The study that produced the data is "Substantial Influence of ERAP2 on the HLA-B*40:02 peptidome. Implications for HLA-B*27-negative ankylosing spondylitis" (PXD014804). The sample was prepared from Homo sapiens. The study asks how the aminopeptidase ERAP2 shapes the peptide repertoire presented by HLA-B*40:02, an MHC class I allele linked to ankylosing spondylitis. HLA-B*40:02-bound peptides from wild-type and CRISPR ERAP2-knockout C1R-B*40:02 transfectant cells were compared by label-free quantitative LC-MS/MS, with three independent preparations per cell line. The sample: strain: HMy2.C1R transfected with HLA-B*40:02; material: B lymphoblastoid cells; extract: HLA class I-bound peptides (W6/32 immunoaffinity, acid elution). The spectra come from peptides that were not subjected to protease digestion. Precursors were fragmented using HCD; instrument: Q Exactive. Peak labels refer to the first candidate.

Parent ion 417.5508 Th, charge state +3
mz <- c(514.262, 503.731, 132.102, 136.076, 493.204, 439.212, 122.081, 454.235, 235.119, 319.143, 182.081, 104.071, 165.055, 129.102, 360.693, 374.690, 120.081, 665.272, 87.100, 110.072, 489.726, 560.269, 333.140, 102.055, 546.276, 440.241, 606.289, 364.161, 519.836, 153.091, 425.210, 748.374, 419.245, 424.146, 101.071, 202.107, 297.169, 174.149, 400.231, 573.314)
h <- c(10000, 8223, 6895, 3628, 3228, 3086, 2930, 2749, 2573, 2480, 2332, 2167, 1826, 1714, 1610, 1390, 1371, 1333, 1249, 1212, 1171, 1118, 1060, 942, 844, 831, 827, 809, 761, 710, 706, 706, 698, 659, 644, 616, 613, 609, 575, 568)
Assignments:
102.055	E immonium
110.072	H immonium
132.102	y1
235.119	int PH
364.161	int PHE
374.690	b6 2+
439.212	b7 2+
493.204	int PHEE
503.731	b8 2+
514.262	b4
606.289	int PHEEI
748.374	b6
Candidates:
#1 LERDPHEEIL - confident
Modified residues: none
Molecular formula: C54H87N15O19
Theoretical neutral mass: 1249.6303 Da
Error: +0.2 ppm
Matched intensity: 51%
Bond coverage: 5 of 9
Protein's organism: Homo sapiens
Order not fixed by the main ion series: L1-D4, P5-H6